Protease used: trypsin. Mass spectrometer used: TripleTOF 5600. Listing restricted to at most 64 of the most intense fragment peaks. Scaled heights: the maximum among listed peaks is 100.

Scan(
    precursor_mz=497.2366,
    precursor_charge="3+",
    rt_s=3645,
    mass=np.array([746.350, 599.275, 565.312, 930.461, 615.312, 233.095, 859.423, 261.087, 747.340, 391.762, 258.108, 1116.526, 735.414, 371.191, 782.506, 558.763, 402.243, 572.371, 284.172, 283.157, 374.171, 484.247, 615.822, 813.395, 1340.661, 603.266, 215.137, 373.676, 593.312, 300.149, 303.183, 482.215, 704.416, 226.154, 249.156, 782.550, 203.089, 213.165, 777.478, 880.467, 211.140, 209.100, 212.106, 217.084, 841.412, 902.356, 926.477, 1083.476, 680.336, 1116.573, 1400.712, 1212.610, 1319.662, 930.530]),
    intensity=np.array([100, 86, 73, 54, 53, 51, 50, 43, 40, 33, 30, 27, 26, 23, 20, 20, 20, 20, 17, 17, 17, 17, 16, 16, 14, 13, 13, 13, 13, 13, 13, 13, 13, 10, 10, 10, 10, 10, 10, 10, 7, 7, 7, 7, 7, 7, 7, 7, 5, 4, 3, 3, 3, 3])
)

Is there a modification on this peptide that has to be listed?
No.

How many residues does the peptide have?
Residues: 13.

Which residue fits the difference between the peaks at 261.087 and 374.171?
The spacing of 113.084 matches leucine or isoleucine (L/I), whose residue mass is 113.084.

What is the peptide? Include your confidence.
MELGEALFDEAHK
Probability correct: 0.99
Runners-up: none found

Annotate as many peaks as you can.
233.095 -> a2, 258.108 -> internal-GEA, 261.087 -> b2, 284.172 -> y2, 300.149 -> y5++, 371.191 -> internal-LGEA, 373.676 -> y6++, 374.171 -> b3, 484.247 -> y4, 558.763 -> y10++, 599.275 -> y5, 615.312 -> y11++, 746.350 -> y6, 841.412 -> y7-H2O, 859.423 -> y7, 930.461 -> y8, 1116.526 -> y10, 1212.610 -> y11-NH3, 1340.661 -> y12-H2O

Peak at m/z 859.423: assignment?
Peak m/z 859.423 -> y7: the last 7 residues (LFDEAHK), charge 1+.